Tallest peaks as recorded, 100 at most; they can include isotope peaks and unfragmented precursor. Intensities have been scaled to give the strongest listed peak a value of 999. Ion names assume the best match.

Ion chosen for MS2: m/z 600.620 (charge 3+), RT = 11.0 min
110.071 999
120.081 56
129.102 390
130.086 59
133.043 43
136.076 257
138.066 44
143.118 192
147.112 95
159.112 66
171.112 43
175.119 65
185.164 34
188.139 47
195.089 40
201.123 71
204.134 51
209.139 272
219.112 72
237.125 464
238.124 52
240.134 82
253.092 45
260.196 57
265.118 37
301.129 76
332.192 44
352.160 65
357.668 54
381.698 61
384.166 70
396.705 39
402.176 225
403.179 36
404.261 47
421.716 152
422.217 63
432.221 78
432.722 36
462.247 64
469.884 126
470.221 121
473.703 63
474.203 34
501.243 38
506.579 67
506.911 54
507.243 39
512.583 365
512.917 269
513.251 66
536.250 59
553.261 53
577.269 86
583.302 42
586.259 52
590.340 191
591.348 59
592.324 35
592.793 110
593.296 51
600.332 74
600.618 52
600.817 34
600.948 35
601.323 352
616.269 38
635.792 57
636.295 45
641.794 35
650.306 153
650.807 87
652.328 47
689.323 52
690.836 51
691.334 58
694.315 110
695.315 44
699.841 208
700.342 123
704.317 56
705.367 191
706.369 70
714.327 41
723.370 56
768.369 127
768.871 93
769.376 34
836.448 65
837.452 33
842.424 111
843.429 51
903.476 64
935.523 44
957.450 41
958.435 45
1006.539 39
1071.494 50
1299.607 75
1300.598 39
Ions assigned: 147.11 y1 +K, 404.26 y3 +TR, 590.34 y4 +W, 705.37 y5 +D, 842.42 y6 +H, 421.72 y6++, 957.45 y7 +D, 1071.49 y8 +N, 536.25 y8++, 592.79 y9++ +I, 1299.61 y10 +D, 650.31 y10++, 699.84 y11++ +V, 768.37 y12++ +H, 512.58 y12+++, 265.12 b2 +TY, 402.18 b3 +H, 501.24 b4 +V, 616.27 b5 +D, 129.10 y1-H2O, 130.09 y1-NH3, 641.79 y10-NH3++, 690.84 y11-H2O++, 691.33 y11-NH3++, 384.17 b3-H2O, 237.13 a2, 600.62 prec+++, 253.09 internal DH, 301.13 internal YH, 352.16 internal HVD, 110.07 Imm-H, 136.08 Imm-Y, 403.18 b3 M+1, 422.22 y6++ M+1, 512.92 y12+++ M+1, 513.25 y12+++ M+2, 591.35 y4 M+1, 593.30 y9++ M+1, 600.95 prec+++ M+1, 650.81 y10++ M+1, 700.34 y11++ M+1, 706.37 y5 M+1, 768.87 y12++ M+1, 769.38 y12++ M+2, 843.43 y6 M+1
Peptide call: TYHVDINDHDWTRK [very high, 99%]
PTMs: none; Calculated mass: 1798.8387 Da; Share of listed intensity explained: 62%; Cleavages seen: 11 of 13; Source protein: Semenogelin-2 (SEMG2, Q02383); Location: 68-81; Observed mass: 1798.838 Da; Residues the ladder does not order: T1-Y2, T12-R13

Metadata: The material is from Homo sapiens. Sample details: material: seminal plasma. Frag. method: HCD.